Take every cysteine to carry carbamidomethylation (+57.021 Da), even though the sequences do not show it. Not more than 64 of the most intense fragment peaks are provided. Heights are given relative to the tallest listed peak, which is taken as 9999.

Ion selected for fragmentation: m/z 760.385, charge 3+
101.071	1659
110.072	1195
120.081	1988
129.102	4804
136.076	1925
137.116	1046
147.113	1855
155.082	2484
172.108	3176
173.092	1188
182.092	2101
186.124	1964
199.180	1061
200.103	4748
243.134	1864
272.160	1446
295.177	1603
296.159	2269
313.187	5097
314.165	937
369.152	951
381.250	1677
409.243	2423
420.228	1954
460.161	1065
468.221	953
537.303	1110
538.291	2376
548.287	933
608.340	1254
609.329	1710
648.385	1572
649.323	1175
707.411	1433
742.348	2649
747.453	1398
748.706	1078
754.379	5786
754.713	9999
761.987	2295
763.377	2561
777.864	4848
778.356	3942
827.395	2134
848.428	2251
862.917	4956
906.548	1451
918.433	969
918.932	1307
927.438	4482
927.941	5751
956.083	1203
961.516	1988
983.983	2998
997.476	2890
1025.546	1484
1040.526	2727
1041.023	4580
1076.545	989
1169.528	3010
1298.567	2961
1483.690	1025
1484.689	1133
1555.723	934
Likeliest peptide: QALLEAVAGKEGDSFNTQCLK - high
Modifications: only the fixed ones | Monoisotopic mass: 2278.1263 Da | Matched intensity: 75% | From protein: Trafficking protein particle complex subunit 12 (TRAPPC12, Q8WVT3) | Position in protein: 713-733 | Taxon: Homo sapiens | Neutral mass: 2278.133 Da
Ion assignments:
101.071  a1
120.081  Imm-F
129.102  y1-H2O
147.113  y1
172.108  a2
182.092  b2-H2O
186.124  internal GK
200.103  b2
243.134  internal LE
295.177  b3-H2O
296.159  b3-NH3
313.187  b3
409.243  b4-NH3
420.228  y3
537.303  b5-H2O
538.291  b5-NH3
548.287  y4
608.340  b6-H2O
609.329  b6-NH3
707.411  b7-H2O
742.348  y13++
754.379  precursor-H2O+++
754.713  precursor-NH3+++
763.377  y6
777.864  y14++
827.395  y15++
862.917  y16++
918.433  y17-H2O++
918.932  y17-NH3++
927.438  y17++
927.941  y17++ iso1
983.983  y18++
997.476  y8
1040.526  y19++
1041.023  y19++ iso1
1169.528  y10
1298.567  y11
1483.690  y13
1484.689  y13 iso1

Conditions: Organism(s): Homo sapiens. Recorded for this sample: extract: whole proteome; method: triplex SILAC (light/medium/heavy), basic reversed-phase fractionation, Q Exactive; silac mix: light DMSO, medium lenalidomide 1 uM, heavy lenalidomide 10 uM; fraction: 07. Proteins were subjected to digestion with trypsin. Spectra were acquired by HCD fragmentation.